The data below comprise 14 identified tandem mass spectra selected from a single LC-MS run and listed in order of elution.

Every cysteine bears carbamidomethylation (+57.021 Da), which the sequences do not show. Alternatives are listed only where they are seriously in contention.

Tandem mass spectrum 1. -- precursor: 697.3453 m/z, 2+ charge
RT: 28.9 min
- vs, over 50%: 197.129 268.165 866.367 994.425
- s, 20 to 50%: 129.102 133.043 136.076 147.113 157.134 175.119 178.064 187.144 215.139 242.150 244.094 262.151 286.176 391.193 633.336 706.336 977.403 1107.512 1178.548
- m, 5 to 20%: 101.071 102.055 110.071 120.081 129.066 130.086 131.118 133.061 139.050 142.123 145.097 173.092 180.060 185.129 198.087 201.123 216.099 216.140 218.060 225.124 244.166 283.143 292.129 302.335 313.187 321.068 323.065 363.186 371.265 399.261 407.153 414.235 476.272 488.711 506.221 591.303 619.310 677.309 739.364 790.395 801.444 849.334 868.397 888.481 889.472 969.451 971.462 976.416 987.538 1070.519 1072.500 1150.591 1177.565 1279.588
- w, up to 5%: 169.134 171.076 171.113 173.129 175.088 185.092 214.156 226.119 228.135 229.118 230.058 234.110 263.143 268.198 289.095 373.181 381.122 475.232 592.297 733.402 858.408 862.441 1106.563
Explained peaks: Imm-Q = 101.071, Imm-E = 102.055, Imm-C(cam) = 133.043, internal TA-CO = 145.097, internal AL-CO = 157.134, internal TA = 173.092, internal SL-CO = 173.129, y1 = 175.119, internal AL = 185.129, a2 = 187.144, b2-H2O = 197.129, internal SL = 201.123, internal LQ-CO = 214.156, b2 = 215.139, b2 isotope = 216.140, internal LD = 229.118, internal LQ = 242.150, y2 = 262.151, b3-H2O = 268.165, b3 = 286.176, internal QC = 289.095, internal ALQ = 313.187, a4 = 371.265, y3-H2O = 373.181, y3 = 391.193, b4 = 399.261, internal TALQ = 414.235, y8-H2O^2+ = 488.711, y4 = 506.221, y5 = 619.310, y6 = 706.336, y7-NH3 = 849.334, y7 = 866.367, y8-H2O = 976.416, y8-NH3 = 977.403, y8 = 994.425, y9 = 1107.512, y10 = 1178.548, y11 = 1279.588
Hits: {"ITALQCSLDESR picked at isotope +1": 0.99}

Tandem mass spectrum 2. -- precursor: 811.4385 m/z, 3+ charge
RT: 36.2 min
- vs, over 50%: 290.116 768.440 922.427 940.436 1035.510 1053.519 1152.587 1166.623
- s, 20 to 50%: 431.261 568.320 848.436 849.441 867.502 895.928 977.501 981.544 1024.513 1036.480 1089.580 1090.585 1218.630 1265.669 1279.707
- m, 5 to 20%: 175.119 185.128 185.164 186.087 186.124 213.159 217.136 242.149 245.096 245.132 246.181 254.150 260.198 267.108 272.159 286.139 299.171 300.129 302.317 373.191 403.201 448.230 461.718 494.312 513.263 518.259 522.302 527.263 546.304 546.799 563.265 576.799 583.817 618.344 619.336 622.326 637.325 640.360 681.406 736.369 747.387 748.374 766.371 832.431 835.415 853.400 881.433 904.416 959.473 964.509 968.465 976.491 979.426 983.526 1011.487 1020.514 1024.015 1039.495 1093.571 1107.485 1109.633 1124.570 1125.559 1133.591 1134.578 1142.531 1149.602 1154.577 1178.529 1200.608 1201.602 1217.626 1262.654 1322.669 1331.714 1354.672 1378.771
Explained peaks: b2 = 185.128, internal IV-CO = 185.164, internal GQ = 186.087, internal IV = 213.159, y2 = 246.181, b3-H2O = 254.150, b3 = 272.159, internal IGQ = 299.171, internal GQN = 300.129, y4 = 431.261, b9-H2O^2+ = 461.718, b10-H2O^2+ = 518.259, b5 = 522.302, b10^2+ = 527.263, y10-H2O^2+ = 546.304, y10-NH3^2+ = 546.799, y5 = 568.320, b11^2+ = 576.799, y11^2+ = 583.817, b6 = 637.325, y12^2+ = 640.360, y6 = 681.406, b7 = 766.371, y7 = 768.440, b16^2+ = 832.431, b8 = 853.400, y8 = 867.502, b9-H2O = 922.427, b9 = 940.436, y9-NH3 = 964.509, y9 = 981.544, b20-H2O^2+ = 1020.514, b10-H2O = 1035.510, b10 = 1053.519, b21^2+ = 1093.571, b11-H2O = 1134.578, y11-NH3 = 1149.602, b11 = 1152.587, y11 = 1166.623, b12 = 1265.669, y12 = 1279.707, y13 = 1378.771
Hits: {"LASLHDESSIVIGQNVSLHGQVK picked at isotope +1": 0.99}

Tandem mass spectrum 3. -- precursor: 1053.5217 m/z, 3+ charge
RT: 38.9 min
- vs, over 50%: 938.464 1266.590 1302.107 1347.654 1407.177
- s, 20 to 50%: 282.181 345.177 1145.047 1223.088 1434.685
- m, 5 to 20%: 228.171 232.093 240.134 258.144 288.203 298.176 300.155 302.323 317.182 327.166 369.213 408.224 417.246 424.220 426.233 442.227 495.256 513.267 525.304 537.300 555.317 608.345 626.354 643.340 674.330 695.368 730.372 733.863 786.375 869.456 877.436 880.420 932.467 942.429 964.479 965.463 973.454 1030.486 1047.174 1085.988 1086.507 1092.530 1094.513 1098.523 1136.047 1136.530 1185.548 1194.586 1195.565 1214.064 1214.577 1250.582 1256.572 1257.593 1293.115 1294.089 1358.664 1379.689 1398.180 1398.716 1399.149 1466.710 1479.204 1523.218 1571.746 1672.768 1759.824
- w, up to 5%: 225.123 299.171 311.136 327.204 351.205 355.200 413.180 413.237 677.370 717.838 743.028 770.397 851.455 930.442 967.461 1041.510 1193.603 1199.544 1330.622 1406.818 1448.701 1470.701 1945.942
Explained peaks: internal SGS = 232.093, b3-H2O = 240.134, b3 = 258.144, internal PLA = 282.181, y2 = 288.203, internal SPL = 298.176, a4 = 317.182, b4-H2O = 327.166, b4 = 345.177, internal GSPL = 355.200, internal SPLA = 369.213, internal STHS = 413.180, y3 = 417.246, b5-H2O = 424.220, internal PLASG = 426.233, b5 = 442.227, internal PLASGV = 525.304, b6-H2O = 537.300, b6 = 555.317, b7-H2O = 608.345, b7 = 626.354, y5 = 643.340, y12^2+ = 674.330, b8-H2O = 695.368, y13^2+ = 717.838, y6 = 730.372, b9 = 770.397, y14^2+ = 786.375, b10-H2O = 851.455, b10 = 869.456, y7 = 877.436, y16^2+ = 880.420, y8 = 964.479, y18^2+ = 973.454, y19^2+ = 1030.486, p-H2O^3+ = 1047.174, y20-NH3^2+ = 1085.988, y9 = 1092.530, y20^2+ = 1094.513, y21-H2O^2+ = 1136.047, y21-NH3^2+ = 1136.530, y21^2+ = 1145.047, y22-H2O^2+ = 1185.548, y10 = 1193.603, y22^2+ = 1194.586, y23-H2O^2+ = 1214.064, b25^2+ = 1214.577, y23^2+ = 1223.088, y11 = 1250.582, y24-H2O^2+ = 1257.593, y24^2+ = 1266.590, y25-H2O^2+ = 1293.115, y25^2+ = 1302.107, y12-NH3 = 1330.622, y12 = 1347.654, y26^2+ = 1358.664, y27-H2O^2+ = 1398.180, b15 = 1398.716, y27^2+ = 1407.177, y13 = 1434.685, y29-NH3^2+ = 1470.701, y29^2+ = 1479.204, y14 = 1571.746, y15 = 1672.768, y16 = 1759.824, y18 = 1945.942
Hits: {"LSGSPLASGVTQNSVSTHSPGTQSFSPEELR picked at isotope +1": 0.99}

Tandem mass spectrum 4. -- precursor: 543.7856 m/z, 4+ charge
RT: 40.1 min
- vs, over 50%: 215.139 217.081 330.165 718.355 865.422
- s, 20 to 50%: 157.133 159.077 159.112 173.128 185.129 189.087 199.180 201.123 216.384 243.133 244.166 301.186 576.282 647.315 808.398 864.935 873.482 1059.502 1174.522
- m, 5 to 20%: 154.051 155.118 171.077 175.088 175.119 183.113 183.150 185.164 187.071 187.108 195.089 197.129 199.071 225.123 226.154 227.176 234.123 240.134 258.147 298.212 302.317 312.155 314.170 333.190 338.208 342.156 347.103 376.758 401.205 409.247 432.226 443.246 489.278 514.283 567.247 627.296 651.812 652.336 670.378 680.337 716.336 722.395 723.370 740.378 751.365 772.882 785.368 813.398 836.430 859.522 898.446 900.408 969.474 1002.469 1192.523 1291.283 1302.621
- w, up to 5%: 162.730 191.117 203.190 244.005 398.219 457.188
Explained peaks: a2 = 173.128, b2-H2O = 183.113, b2 = 201.123, y2-H2O = 226.154, y2 = 244.166, internal ILA = 298.212, y3 = 301.186, b3-H2O = 312.155, internal ALE = 314.170, b3 = 330.165, internal GHF = 342.156, y4 = 432.226, b4 = 443.246, y6 = 576.282, y7 = 647.315, y13^2+ = 651.812, y14^2+ = 716.336, y8 = 718.355, y15^2+ = 772.882, y16^2+ = 808.398, y17^2+ = 864.935, y9 = 865.422, y10 = 1002.469, y11 = 1059.502, y12 = 1174.522, y13 = 1302.621
Hits: {"LSEILALEKDGHFAAGSMGPK picked at isotope +1": 0.99}
Protein's organism: Giardia duodenalis

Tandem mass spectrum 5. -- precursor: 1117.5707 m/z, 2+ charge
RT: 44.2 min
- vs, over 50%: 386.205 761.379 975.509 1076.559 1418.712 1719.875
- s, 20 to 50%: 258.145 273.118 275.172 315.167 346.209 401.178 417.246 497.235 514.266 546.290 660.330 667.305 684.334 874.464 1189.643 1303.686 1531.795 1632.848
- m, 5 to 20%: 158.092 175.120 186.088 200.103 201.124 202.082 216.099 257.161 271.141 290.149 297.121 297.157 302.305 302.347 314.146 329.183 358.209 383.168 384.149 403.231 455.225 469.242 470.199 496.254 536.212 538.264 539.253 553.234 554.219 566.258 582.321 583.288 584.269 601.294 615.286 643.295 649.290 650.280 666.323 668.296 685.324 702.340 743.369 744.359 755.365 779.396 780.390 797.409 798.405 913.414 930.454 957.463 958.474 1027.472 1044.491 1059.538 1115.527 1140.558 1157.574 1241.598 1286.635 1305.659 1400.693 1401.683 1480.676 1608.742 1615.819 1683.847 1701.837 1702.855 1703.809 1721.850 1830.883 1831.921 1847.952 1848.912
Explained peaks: internal NA-CO = 158.092, internal NA = 186.088, internal AQ = 200.103, b2 = 201.124, internal SN = 202.082, internal QS = 216.099, y2-H2O = 257.161, y2-NH3 = 258.145, internal AAQ = 271.141, internal SNA = 273.118, y2 = 275.172, b3-H2O = 297.157, internal NAQ = 314.146, b3 = 315.167, y3-NH3 = 329.183, y3 = 346.209, a4 = 358.209, b4 = 386.205, internal SNAQ = 401.178, y4 = 417.246, b5-H2O = 496.254, b5-NH3 = 497.235, b5 = 514.266, y5 = 546.290, b6-H2O = 583.288, b6-NH3 = 584.269, b6 = 601.294, y6 = 660.330, b7-H2O = 684.334, b7 = 702.340, y7-H2O = 743.369, y7-NH3 = 744.359, y7 = 761.379, b8-H2O = 797.409, b8-NH3 = 798.405, y8 = 874.464, b9 = 930.454, y9 = 975.509, b10-NH3 = 1027.472, b10 = 1044.491, y10-NH3 = 1059.538, y10 = 1076.559, b11-NH3 = 1140.558, b11 = 1157.574, y11 = 1189.643, b12-NH3 = 1241.598, y12 = 1303.686, y13-H2O = 1400.693, y13-NH3 = 1401.683, y13 = 1418.712, y14 = 1531.795, y15-NH3 = 1615.819, y15 = 1632.848, y16-NH3 = 1702.855, y16 = 1719.875, y17 = 1847.952
Hits: {"ISNAQSTIDNLTTLTNEAAQK picked at isotope +1": 0.99}

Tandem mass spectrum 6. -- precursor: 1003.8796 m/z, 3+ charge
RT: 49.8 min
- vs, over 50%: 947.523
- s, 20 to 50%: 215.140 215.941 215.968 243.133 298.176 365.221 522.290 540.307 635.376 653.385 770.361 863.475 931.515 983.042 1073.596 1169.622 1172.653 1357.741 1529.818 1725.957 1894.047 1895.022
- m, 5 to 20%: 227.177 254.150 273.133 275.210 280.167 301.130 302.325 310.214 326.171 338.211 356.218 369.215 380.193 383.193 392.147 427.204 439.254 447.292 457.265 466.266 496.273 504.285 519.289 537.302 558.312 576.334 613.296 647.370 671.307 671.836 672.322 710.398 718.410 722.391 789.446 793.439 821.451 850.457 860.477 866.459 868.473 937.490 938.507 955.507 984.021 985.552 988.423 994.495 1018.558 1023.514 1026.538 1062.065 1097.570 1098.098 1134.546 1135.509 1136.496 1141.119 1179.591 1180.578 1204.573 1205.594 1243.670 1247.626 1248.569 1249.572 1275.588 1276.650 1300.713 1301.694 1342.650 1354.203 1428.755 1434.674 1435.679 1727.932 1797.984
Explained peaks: a2 = 215.140, internal LL = 227.177, b2 = 243.133, y2 = 275.210, internal PVT-H2O = 280.167, internal PVT = 298.176, b3-H2O = 338.211, b3 = 356.218, internal PAPV = 365.221, internal APVT = 369.215, b4-H2O = 439.254, y4 = 447.292, b4 = 457.265, y10^2+ = 466.266, y12^2+ = 537.302, b5-H2O = 540.307, b5 = 558.312, y5 = 576.334, y6 = 647.370, b6-H2O = 653.385, b7-H2O = 710.398, y7 = 718.410, y8 = 789.446, y9 = 860.477, y20^2+ = 863.475, b9-H2O = 868.473, y10 = 931.515, y22-H2O^2+ = 938.507, y22^2+ = 947.523, b10-H2O = 955.507, y23^2+ = 983.042, y24^2+ = 1018.558, b11-H2O = 1026.538, y25^2+ = 1062.065, y12 = 1073.596, b12-H2O = 1097.570, y27^2+ = 1141.119, y28^2+ = 1169.622, y13 = 1172.653, y15 = 1300.713, y16 = 1357.741, y18 = 1529.818, y20 = 1725.957, y22 = 1894.047
Hits: {"ELLTTLGSASAAPAPVTAGGAVAAAAAAAETAKK picked at isotope +1": 0.99}

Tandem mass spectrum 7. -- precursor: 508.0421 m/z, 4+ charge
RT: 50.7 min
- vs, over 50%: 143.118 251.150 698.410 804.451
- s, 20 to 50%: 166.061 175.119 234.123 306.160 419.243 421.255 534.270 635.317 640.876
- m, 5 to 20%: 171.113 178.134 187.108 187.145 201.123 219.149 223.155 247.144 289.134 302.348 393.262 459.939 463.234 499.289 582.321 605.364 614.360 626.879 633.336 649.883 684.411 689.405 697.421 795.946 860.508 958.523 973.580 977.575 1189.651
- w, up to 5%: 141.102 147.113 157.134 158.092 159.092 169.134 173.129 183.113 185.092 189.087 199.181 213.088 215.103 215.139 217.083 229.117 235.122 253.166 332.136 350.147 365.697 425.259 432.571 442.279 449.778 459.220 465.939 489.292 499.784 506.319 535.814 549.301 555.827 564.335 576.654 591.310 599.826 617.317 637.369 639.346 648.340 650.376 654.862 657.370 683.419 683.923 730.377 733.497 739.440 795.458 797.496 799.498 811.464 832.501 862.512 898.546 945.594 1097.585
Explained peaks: a2 = 143.118, y1-NH3 = 158.092, b2 = 171.113, y1 = 175.119, internal PD-CO = 185.092, internal LT-CO = 187.145, internal TD-CO = 189.087, internal DI-CO = 201.123, internal PD = 213.088, internal LT = 215.139, internal TD = 217.083, internal LH-CO = 223.155, internal DI = 229.117, internal LH = 251.150, y2-NH3 = 289.134, y2 = 306.160, internal HPD = 350.147, b7^2+ = 365.697, a4 = 393.262, y3 = 419.243, b4 = 421.255, y12^3+ = 465.939, y4 = 534.270, b10^2+ = 535.814, y15^3+ = 582.321, y10-H2O^2+ = 605.364, y10^2+ = 614.360, b6 = 633.336, y5 = 635.317, b12^2+ = 640.876, y11^2+ = 649.883, y12-H2O^2+ = 689.405, b13^2+ = 697.421, y12^2+ = 698.410, y14^2+ = 804.451
Hits: {"GLLHPDPALRPLLTDIMR picked at isotope +1": 0.99}
Protein's organism: Giardia duodenalis

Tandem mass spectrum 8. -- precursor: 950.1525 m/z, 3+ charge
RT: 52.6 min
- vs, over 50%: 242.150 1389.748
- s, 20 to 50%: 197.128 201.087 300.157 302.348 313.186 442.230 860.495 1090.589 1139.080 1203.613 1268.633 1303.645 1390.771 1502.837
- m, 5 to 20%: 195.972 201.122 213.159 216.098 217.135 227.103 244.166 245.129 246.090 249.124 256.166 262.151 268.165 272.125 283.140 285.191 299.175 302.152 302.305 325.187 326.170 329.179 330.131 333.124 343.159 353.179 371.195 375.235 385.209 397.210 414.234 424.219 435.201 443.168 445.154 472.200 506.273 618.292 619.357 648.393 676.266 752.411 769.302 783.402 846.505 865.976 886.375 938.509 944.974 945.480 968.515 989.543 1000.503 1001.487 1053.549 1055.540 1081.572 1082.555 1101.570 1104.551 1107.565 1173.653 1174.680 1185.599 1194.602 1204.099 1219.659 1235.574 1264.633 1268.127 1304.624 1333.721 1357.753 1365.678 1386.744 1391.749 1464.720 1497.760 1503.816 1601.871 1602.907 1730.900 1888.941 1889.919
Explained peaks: b3 = 242.150, y2 = 262.151, a4 = 285.191, internal VAE = 300.157, b4 = 313.186, internal AEE = 330.131, internal AVAE = 371.195, y3 = 375.235, a5 = 414.234, b5-H2O = 424.219, b5 = 442.230, internal AEED = 445.154, y4 = 506.273, y5 = 619.357, y8 = 860.495, y16^2+ = 865.976, y9 = 989.543, y21^2+ = 1081.572, y10 = 1090.589, y22^2+ = 1139.080, y23-H2O^2+ = 1194.602, y23^2+ = 1203.613, y24^2+ = 1268.127, y24^2+ isotope = 1268.633, y25^2+ = 1303.645, y13 = 1389.748, y14 = 1502.837
Hits: {"AAVAEEDGSSSIEVIGNKTEGALLMLSR picked at isotope +1": 0.99}

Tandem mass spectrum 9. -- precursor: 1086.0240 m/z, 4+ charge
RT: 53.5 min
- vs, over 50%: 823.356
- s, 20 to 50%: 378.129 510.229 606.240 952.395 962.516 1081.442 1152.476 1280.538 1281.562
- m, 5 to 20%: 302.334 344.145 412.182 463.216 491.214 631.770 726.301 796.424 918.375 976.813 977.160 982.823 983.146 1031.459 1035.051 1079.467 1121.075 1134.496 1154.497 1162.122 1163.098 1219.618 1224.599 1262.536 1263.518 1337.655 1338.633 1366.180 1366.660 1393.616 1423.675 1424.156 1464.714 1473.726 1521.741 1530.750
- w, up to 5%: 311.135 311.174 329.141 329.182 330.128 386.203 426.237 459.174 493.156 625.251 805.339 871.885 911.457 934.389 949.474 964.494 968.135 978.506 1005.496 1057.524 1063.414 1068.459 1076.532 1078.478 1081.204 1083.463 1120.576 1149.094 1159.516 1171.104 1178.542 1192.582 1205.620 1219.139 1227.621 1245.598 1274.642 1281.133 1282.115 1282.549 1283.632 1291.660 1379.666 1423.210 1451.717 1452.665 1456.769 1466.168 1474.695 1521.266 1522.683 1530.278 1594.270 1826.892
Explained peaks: internal SQL-H2O = 311.174, internal SQL = 329.182, internal AEE = 330.128, internal DDL = 344.145, b3 = 378.129, internal LGNT = 386.203, y7^2+ = 412.182, internal PSQL = 426.237, internal DDLD = 459.174, a4 = 463.216, b4 = 491.214, y4 = 510.229, b5 = 606.240, y5 = 625.251, y11-H2O^2+ = 631.770, y6 = 726.301, y7-H2O = 805.339, y7 = 823.356, b8 = 918.375, y8-H2O = 934.389, y8 = 952.395, b26^3+ = 982.823, b9 = 1031.459, y9-H2O = 1063.414, y9 = 1081.442, y10 = 1152.476, b10 = 1159.516, y11-H2O = 1262.536, y11-NH3 = 1263.518, y11 = 1280.538, b22^2+ = 1281.133, y34^3+ = 1283.632, b23^2+ = 1337.655, b24^2+ = 1366.180, y12 = 1393.616, b25^2+ = 1423.210, b26-H2O^2+ = 1464.714, b26^2+ = 1473.726, b27-H2O^2+ = 1521.266, b27-NH3^2+ = 1521.741, b27^2+ = 1530.278, b28^2+ = 1594.270
Hits: {"FDDLDPSQLQNKPVIDIEHELNLGNTLQAEEPTDGYDR picked at isotope +2": 0.98}

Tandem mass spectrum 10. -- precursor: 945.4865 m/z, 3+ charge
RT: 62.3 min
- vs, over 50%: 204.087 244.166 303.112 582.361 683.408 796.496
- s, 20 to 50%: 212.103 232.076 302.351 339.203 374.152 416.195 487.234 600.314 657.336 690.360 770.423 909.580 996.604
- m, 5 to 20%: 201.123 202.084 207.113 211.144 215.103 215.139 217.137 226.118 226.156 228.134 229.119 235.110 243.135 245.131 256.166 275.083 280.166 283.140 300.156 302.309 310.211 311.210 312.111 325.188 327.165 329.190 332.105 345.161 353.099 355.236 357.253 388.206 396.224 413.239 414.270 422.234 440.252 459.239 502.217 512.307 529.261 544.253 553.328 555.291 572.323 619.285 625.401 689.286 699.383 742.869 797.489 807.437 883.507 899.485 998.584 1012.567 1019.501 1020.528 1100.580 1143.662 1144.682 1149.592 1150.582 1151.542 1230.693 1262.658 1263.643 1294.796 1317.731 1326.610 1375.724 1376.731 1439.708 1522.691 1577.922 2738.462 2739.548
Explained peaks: internal SI = 201.123, internal SF-CO = 207.113, internal LP = 211.144, internal LT = 215.139, internal PAG = 226.118, y2-H2O = 226.156, internal LN = 228.134, b2 = 232.076, internal SF = 235.110, y2 = 244.166, internal AIA = 256.166, internal NC = 275.083, b3 = 303.112, internal TPAG = 327.165, internal NCG = 332.105, internal PAGL = 339.203, internal CAI = 345.161, internal IALG = 355.236, y3 = 357.253, y4 = 414.270, b4 = 416.195, a5 = 459.239, b5 = 487.234, a6 = 572.323, y6 = 582.361, b6 = 600.314, b7 = 657.336, y7 = 683.408, b8 = 770.423, y8 = 796.496, b9 = 883.507, y9 = 909.580, y10 = 996.604, y11 = 1143.662, y12 = 1230.693, y13 = 1317.731
Hits: {"ACAIALGLLNCGGMNSSFSILTPAGLPK picked at isotope +1": 0.95}

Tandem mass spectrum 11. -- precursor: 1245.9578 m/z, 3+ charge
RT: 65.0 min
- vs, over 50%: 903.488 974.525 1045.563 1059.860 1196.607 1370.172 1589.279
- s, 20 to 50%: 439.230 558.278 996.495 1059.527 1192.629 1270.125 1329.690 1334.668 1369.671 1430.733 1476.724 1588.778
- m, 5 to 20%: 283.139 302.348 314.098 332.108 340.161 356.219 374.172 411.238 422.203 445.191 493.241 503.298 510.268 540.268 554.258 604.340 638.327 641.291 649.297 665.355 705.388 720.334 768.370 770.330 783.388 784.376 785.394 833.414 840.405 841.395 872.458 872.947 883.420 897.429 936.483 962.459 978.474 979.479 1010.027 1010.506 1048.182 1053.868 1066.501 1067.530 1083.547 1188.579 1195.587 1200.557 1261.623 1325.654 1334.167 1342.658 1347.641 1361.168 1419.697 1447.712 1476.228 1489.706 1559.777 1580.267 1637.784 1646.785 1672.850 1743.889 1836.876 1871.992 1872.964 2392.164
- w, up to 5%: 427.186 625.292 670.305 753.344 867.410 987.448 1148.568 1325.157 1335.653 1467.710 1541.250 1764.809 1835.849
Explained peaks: internal PQG = 283.139, internal ESD-H2O = 314.098, internal ESD = 332.108, internal PQGG = 340.161, b3 = 356.219, internal FPE = 374.172, internal PQGGV = 439.230, internal LESD = 445.191, y4 = 503.298, internal PQGGVA = 510.268, b5-H2O = 540.268, b5 = 558.278, y5 = 604.340, internal PEFFQ = 649.297, y12^2+ = 665.355, y6 = 705.388, internal PEFFQA = 720.334, b7 = 783.388, b8 = 840.405, y16^2+ = 872.458, b9 = 897.429, y8 = 903.488, y17^2+ = 936.483, y9 = 974.525, b10-H2O = 978.474, b10-NH3 = 979.479, b10 = 996.495, y18^2+ = 1010.027, y10 = 1045.563, b11 = 1067.530, y19^2+ = 1083.547, y11 = 1192.629, b12 = 1195.587, y21^2+ = 1196.607, y22-NH3^2+ = 1261.623, y22^2+ = 1270.125, y23-H2O^2+ = 1325.157, b13-NH3 = 1325.654, y12 = 1329.690, y23^2+ = 1334.167, y23^2+ isotope = 1334.668, b13 = 1342.658, y24-NH3^2+ = 1361.168, y24^2+ = 1369.671, y24^2+ isotope = 1370.172, y13 = 1430.733, y26^2+ = 1447.712, y27-NH3^2+ = 1467.710, y27^2+ = 1476.228, y27^2+ isotope = 1476.724, y14 = 1559.777, y29-NH3^2+ = 1580.267, y29^2+ = 1588.778, y29^2+ isotope = 1589.279, y30-NH3^2+ = 1637.784, y15 = 1672.850, y16 = 1743.889, y17 = 1871.992, y21 = 2392.164
Hits: {"ILESDPQGGVAQFPEFFQALETHFAAPTTTSQLR picked at isotope +2": 0.99}

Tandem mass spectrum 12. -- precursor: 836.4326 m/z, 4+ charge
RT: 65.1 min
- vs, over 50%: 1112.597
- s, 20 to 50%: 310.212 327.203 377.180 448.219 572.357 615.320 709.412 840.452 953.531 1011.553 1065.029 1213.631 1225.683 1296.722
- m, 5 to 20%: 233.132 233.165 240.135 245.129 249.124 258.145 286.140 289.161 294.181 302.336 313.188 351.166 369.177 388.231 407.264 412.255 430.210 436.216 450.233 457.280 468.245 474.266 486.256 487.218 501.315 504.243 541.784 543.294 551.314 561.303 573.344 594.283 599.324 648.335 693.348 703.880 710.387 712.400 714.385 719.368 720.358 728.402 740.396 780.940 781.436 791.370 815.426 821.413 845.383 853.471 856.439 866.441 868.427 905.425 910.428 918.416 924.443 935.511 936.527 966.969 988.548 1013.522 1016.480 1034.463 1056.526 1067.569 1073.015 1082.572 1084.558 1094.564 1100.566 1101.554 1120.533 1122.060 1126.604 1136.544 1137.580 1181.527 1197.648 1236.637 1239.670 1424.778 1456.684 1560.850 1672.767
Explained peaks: a3 = 258.145, b3 = 286.140, y2 = 289.161, internal IPV = 310.212, internal LVN = 327.203, b4-H2O = 369.177, y3 = 388.231, y11^3+ = 448.219, internal PVLF = 457.280, b5-H2O = 468.245, b5 = 486.256, internal PEIM[Oxidation] = 487.218, y4 = 501.315, y9^2+ = 541.784, y5 = 572.357, y6 = 709.412, b8 = 840.452, y15^2+ = 910.428, b9-H2O = 935.511, b9 = 953.531, y16^2+ = 966.969, b28^3+ = 1056.526, b19^2+ = 1065.029, y9 = 1082.572, b10 = 1100.566, b20-NH3^2+ = 1122.060, b11 = 1213.631, y12 = 1456.684, y14 = 1672.767
Hits: {"EGVTVKPEIM[Oxidation]IPVLFSENEMEIMHALVNR picked at isotope +1": 0.98}

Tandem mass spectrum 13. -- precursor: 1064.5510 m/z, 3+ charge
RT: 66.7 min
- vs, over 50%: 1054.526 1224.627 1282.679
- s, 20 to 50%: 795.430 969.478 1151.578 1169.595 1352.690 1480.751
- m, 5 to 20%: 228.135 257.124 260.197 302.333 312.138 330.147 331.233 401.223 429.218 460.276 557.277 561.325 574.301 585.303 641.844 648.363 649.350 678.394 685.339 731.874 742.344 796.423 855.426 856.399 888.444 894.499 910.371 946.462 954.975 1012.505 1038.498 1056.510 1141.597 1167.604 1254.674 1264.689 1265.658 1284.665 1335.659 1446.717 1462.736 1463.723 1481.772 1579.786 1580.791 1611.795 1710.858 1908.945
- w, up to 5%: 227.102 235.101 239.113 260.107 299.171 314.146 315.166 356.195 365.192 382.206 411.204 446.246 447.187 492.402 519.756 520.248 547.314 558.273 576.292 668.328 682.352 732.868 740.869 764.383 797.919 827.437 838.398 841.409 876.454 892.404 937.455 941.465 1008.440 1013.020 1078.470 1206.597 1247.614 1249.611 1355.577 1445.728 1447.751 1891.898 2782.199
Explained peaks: internal NI = 228.135, internal QQ = 257.124, internal CV = 260.107, y2 = 260.197, internal QGI = 299.171, internal PTM-H2O = 312.138, internal QQG = 314.146, internal NIS = 315.166, internal PTM = 330.147, y3 = 331.233, internal VQQ = 356.195, internal IHN = 365.192, internal PTMV = 429.218, y4 = 460.276, b9-H2O^2+ = 519.756, b9-NH3^2+ = 520.248, internal PTMVQ = 557.277, y5 = 561.325, b10-H2O^2+ = 576.292, b10^2+ = 585.303, b11^2+ = 641.844, y6 = 648.363, y12-NH3^2+ = 668.328, b13-H2O^2+ = 731.874, y13^2+ = 740.869, b6 = 742.344, y7 = 795.430, b7-H2O = 838.398, b7 = 856.399, y8 = 894.499, y17-NH3^2+ = 946.462, y17^2+ = 954.975, b8 = 969.478, b18^2+ = 1012.505, b9-H2O = 1038.498, y9 = 1054.526, b9 = 1056.510, a10 = 1141.597, b10-H2O = 1151.578, y10 = 1167.604, b10 = 1169.595, y11-H2O = 1206.597, y11 = 1224.627, a11 = 1254.674, b11-H2O = 1264.689, b11-NH3 = 1265.658, b11 = 1282.679, y23-H2O^2+ = 1284.665, y12-NH3 = 1335.659, y12 = 1352.690, y13-H2O = 1462.736, y13-NH3 = 1463.723, b13 = 1480.751, y14 = 1579.786, y14 isotope = 1580.791, b14 = 1611.795, b15 = 1710.858, y17-NH3 = 1891.898, y17 = 1908.945
Hits: {"FENTIHNISLIPTMVQQGICVFSTEALK picked at isotope +1": 0.99}
Protein's organism: Giardia duodenalis

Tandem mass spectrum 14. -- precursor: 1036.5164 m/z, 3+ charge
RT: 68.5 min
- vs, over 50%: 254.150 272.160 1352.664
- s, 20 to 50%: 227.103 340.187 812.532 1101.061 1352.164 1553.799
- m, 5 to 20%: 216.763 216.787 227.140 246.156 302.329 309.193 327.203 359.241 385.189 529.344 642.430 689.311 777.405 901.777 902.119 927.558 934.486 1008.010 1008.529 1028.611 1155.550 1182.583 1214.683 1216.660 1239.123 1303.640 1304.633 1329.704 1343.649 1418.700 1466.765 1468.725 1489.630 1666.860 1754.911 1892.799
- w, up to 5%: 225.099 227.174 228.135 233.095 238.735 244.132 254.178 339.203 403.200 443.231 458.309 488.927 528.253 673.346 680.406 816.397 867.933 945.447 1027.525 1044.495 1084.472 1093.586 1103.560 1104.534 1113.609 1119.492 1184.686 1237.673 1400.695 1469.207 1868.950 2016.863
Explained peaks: internal SH = 225.099, internal PE = 227.103, internal LI = 227.174, internal TM = 233.095, y2 = 246.156, b3-H2O = 254.150, b3 = 272.160, internal PEL = 340.187, y3 = 359.241, b4-H2O = 385.189, b4 = 403.200, y4 = 458.309, y5 = 529.344, y6 = 642.430, internal PELYGE = 689.311, y14^2+ = 777.405, y8 = 812.532, y9 = 927.558, y17^2+ = 934.486, y18^2+ = 1008.010, y10 = 1028.611, y20^2+ = 1101.061, y21^2+ = 1182.583, y11 = 1214.683, y22^2+ = 1239.123, y23^2+ = 1303.640, y12 = 1329.704, y24-NH3^2+ = 1343.649, y24^2+ = 1352.164, y24^2+ isotope = 1352.664, y13 = 1466.765, y14 = 1553.799, y15 = 1666.860
Hits: {"AVTMPELYGEFNSISHDWTDGLIAVIAR picked at isotope +2": 0.99}

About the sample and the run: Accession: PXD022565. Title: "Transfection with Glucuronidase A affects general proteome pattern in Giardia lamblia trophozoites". Organism(s): Giardia duodenalis assemblage B. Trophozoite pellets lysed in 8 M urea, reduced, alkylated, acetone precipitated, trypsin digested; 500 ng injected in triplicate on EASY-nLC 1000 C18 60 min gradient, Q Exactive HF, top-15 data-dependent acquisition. Experimental condition: strain: WBC6; material: trophozoites; genotype: wild type (untransfected); medium: modified TYI-S-33. The digestion used trypsin. MS instrument: Q Exactive HF | fragmentation: HCD.